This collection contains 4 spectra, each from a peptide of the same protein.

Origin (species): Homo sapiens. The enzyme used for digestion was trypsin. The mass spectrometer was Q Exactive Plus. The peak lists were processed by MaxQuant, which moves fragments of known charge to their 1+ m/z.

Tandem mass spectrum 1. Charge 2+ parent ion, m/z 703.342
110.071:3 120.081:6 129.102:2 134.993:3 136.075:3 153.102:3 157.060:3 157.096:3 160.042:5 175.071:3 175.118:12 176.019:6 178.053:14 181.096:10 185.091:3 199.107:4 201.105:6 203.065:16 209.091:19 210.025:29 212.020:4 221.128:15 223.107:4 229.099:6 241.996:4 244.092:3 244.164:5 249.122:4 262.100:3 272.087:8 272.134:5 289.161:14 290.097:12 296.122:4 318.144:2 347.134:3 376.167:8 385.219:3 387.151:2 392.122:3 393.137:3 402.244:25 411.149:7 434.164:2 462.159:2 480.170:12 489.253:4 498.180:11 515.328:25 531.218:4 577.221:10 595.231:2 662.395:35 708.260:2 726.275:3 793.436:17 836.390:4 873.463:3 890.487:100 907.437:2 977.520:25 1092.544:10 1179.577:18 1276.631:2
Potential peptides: {"EPSDSPMFIINR": 0.99}
Assigned peaks: imm(F) = 120.081 | internal-PS-CO = 157.096 | internal-SD-CO = 175.071 | y1 = 175.118 | internal-PS = 185.091 | a2 = 199.107 | internal-PM-CO = 201.105 | internal-SD = 203.065 | b2-H2O = 209.091 | internal-PM = 229.099 | internal-SDS-H2O = 272.087 | y2-NH3 = 272.134 | y2 = 289.161 | internal-SDS = 290.097 | b3-H2O = 296.122 | internal-PMF = 376.167 | y3-NH3 = 385.219 | internal-PSDS = 387.151 | y3 = 402.244 | b4-H2O = 411.149 | internal-PMFI = 489.253 | b5-H2O = 498.180 | y4 = 515.328 | b6-H2O = 595.231 | y5 = 662.395 | b7-H2O = 726.275 | y6 = 793.436 | y7-NH3 = 873.463 | y7 = 890.487 | y8 = 977.520 | y9 = 1092.544 | y10 = 1179.577 | y11 = 1276.631

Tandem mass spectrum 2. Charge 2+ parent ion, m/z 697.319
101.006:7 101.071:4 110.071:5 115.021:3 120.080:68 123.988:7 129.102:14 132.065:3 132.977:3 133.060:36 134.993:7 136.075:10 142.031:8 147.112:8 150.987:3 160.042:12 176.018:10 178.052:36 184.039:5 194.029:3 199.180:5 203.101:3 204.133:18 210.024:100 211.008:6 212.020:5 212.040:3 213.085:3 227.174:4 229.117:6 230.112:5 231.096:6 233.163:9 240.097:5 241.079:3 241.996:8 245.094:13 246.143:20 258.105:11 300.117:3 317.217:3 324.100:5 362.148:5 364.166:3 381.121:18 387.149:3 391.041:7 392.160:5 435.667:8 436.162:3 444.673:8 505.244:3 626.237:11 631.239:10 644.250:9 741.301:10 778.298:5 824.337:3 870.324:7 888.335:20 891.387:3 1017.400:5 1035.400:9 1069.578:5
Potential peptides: {"QEPSDSPM(ox)FIIN": 0.99}
Assigned peaks: a1 = 101.071 | imm(F) = 120.080 | y1 = 133.060 | y2-NH3 = 229.117 | a2 = 230.112 | b2-H2O = 240.097 | b2-NH3 = 241.079 | y2 = 246.143 | b2 = 258.105 | internal-PSD = 300.117 | internal-PSDS = 387.149 | internal-PM(ox)F = 392.160 | internal-PM(ox)FI = 505.244 | b6-H2O = 626.237 | internal-PSDSPM(ox) = 631.239 | b6 = 644.250 | b7 = 741.301 | b8-CH4SO = 824.337 | b8-H2O = 870.324 | b8 = 888.335 | b9-H2O = 1017.400 | b9 = 1035.400

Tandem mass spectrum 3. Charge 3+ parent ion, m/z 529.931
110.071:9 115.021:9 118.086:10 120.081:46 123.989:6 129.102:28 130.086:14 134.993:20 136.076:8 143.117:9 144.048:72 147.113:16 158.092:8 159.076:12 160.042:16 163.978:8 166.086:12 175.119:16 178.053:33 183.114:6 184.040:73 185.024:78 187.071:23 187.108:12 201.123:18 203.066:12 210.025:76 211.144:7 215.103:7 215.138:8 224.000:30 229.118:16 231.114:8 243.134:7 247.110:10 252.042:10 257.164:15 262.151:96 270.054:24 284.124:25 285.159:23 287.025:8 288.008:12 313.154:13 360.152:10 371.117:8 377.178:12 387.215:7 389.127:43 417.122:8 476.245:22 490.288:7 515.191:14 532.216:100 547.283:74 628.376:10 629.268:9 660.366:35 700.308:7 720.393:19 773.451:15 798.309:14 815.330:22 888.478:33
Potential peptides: {"VM(ox)GNNPADLLAVDSR": 0.99}
Assigned peaks: y1-NH3 = 158.092 | y1 = 175.119 | b2-CH4SO = 183.114 | b2 = 247.110 | y2 = 262.151 | internal-PAD = 284.124 | y3-NH3 = 360.152 | y3 = 377.178 | y4 = 476.245 | b5-NH3 = 515.191 | b5 = 532.216 | y5 = 547.283 | b6 = 629.268 | y6 = 660.366 | b7 = 700.308 | y7 = 773.451 | b8-NH3 = 798.309 | b8 = 815.330 | y8 = 888.478

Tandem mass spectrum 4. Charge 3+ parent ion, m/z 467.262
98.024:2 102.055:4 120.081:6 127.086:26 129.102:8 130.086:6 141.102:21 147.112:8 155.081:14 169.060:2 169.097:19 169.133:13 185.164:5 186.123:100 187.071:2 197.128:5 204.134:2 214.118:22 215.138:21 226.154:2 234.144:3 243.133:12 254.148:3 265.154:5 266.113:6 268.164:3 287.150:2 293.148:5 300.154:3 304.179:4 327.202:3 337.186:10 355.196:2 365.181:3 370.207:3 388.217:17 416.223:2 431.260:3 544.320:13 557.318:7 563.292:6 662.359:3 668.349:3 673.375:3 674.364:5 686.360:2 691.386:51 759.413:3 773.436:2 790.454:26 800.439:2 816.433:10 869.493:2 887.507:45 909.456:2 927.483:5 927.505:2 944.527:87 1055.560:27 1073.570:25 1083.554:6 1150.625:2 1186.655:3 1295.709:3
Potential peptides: {"NVIEGPVFRPGSK": 0.99}
Assigned peaks: imm(E) = 102.055 | imm(F) = 120.081 | internal-GP-CO = 127.086 | y1-H2O = 129.102 | y1-NH3 = 130.086 | y1 = 147.112 | internal-GP = 155.081 | internal-EG-H2O = 169.060 | internal-PV-CO = 169.133 | a2 = 186.123 | internal-EG = 187.071 | internal-PV = 197.128 | b2 = 214.118 | internal-IE-CO = 215.138 | y2 = 234.144 | internal-IE = 243.133 | internal-GPV = 254.148 | internal-IEG = 300.154 | b3 = 327.202 | y4-H2O = 370.207 | y4 = 388.217 | y5 = 544.320 | y6-H2O = 673.375 | y6-NH3 = 674.364 | y6 = 691.386 | y7 = 790.454 | y8-H2O = 869.493 | y8 = 887.507 | y9-NH3 = 927.505 | y9 = 944.527 | y10-H2O = 1055.560 | y10 = 1073.570 | y11 = 1186.655

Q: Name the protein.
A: Desmoglein-1 (DSG1, Q02413).

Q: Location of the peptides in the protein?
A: QEPSDSPMFIIN (201-212), EPSDSPMFIINR (202-213), NVIEGPVFRPGSK (378-390), VMGNNPADLLAVDSR (424-438).

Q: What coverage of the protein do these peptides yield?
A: 41/1049 residues (4%).